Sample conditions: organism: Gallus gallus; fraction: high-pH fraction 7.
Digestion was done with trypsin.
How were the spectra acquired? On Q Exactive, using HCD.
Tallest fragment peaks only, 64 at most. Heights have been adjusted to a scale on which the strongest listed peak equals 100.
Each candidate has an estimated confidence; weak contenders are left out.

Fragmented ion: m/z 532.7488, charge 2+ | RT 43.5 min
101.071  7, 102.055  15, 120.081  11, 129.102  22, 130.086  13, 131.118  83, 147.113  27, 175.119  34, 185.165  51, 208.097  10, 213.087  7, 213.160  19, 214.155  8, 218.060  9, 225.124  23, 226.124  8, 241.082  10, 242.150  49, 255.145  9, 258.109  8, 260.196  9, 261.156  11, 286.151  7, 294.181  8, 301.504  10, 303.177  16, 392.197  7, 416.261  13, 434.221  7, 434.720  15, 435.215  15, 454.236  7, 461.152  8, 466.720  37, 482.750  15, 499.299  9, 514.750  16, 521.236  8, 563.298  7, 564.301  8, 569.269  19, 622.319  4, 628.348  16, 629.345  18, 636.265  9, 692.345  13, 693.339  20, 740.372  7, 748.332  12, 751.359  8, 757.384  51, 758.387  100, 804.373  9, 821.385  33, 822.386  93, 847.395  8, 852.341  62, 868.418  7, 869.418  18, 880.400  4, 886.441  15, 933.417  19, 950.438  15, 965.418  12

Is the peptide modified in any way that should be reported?
None to report.

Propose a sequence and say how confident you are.
VLSEDEMNK [firm]

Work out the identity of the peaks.
147.113 -> y(1); 261.156 -> y(2); 392.197 -> y(3); 521.236 -> y(4); 636.265 -> y(5); 852.341 -> y(7); 965.418 -> y(8); 213.160 -> b(2); 129.102 -> y(1)-H2O; 130.086 -> y(1)-NH3; 185.165 -> a(2); 102.055 -> immonium E
Another precursor seems to contribute: RPAEDM[Oxidation]EEEQAFK, 3+, precursor 532.57. Ions: 294.181 -> y(2); 569.269 -> b(5); 622.319 -> y(5); 751.359 -> y(6); 880.400 -> y(7)